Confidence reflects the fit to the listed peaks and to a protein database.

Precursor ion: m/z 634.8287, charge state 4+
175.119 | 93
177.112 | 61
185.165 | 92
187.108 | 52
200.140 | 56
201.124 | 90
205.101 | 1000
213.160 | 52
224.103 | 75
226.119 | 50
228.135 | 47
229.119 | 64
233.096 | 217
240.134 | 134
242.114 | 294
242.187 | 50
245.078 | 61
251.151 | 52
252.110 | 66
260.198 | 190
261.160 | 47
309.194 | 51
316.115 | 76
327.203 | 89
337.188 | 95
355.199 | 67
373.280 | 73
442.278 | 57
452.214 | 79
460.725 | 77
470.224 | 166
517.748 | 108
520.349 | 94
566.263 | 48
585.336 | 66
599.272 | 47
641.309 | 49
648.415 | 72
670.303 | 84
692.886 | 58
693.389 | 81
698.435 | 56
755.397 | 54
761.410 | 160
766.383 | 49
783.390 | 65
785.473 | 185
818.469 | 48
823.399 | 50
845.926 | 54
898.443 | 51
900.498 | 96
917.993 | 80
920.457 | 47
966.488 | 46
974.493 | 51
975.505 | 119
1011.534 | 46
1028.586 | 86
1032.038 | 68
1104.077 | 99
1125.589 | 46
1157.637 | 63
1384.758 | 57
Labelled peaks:
200.14	internal NL-CO
201.12	internal SL
205.10	a2
224.10	internal PGS-H2O
228.14	internal NL
229.12	internal LD
233.10	b2
242.11	internal PGS
242.19	y2-H2O
245.08	internal DE
251.15	internal LH
252.11	internal HN
260.20	y2
261.16	internal FL
316.12	internal DEA
355.20	internal PGSL
373.28	y3
470.22	internal PGSLD
520.35	y4
648.42	y5
692.89	y11++
693.39	y11++ 13C
761.41	y12++
785.47	y6
900.50	y7
917.99	y15++
966.49	y16-H2O++
975.51	y16++
1028.59	y8
1032.04	y17++
1104.08	y19++
1157.64	y9
1384.76	y11
Best candidate: TMPGSLDEALHNLEKDHQFLLK
Match confidence: secure, 99%
Mods: none | Formula: C112H178N30O35S | Calculated mass: 2535.2792 Da | Explained intensity: 67% | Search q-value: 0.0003 | Protein: Glutamine synthetase (glnA, A0A0K2G9R8)

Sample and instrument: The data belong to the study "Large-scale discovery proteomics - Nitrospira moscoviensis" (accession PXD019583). Sample: Nitrospira moscoviensis. Soluble proteins: bead/sonication lysis, TCA precipitation, urea, DTT/IAM, trypsin, high pH RP fractionation (8 fractions). Membranes: French press, ultracentrifugation, DDM solubilisation, LysC/trypsin/chymotrypsin digests, Oasis HLB. Nano-LC DDA on Q Exactive Plus, duplicate injections. Recorded for this sample: strain: M-1; genome: NZ_CP011801.1; material: cells; medium: NOB mineral salts medium with nitrite; setting: membrane bioreactor, steady state; extract: membrane protein fraction (DDM solubilised). The digest was prepared with trypsin.